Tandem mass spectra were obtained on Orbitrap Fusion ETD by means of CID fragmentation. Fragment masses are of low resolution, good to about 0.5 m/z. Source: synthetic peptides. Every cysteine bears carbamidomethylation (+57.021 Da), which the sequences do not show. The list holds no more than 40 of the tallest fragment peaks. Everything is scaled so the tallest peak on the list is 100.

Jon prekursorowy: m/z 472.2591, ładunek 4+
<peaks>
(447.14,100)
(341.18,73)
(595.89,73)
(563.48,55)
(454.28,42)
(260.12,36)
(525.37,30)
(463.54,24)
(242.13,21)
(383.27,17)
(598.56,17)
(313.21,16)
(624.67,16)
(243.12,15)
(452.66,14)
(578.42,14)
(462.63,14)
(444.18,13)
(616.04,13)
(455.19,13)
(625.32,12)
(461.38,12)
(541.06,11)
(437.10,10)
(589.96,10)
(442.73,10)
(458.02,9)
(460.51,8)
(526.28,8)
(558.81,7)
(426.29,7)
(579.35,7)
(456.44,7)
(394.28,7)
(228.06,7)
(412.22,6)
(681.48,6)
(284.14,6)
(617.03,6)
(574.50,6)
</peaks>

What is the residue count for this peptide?
16 amino acid residues.

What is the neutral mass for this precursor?
First m/z − 1.00728, then × 4: 1885.007 Da.

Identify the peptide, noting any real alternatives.
TPLEHLDLSQNLLQHK, 99%

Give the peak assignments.
394.28 = y3-H2O+ | 412.22 = y3+ | 437.10 = y11+++ | 460.51 = b8++ | 525.37 = y4+ | 526.28 = y4+ isotope | 541.06 = y9++ | 558.81 = b10-H2O++ | 563.48 = y14+++ | 578.42 = b5+ | 595.89 = y15+++ | 598.56 = y10++ | 616.04 = b11-H2O++ | 624.67 = b11++ | 681.48 = b12++

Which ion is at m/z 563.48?
m/z 563.48, ion y14+++, the last 14 residues (LEHLDLSQNLLQHK), charge 3+.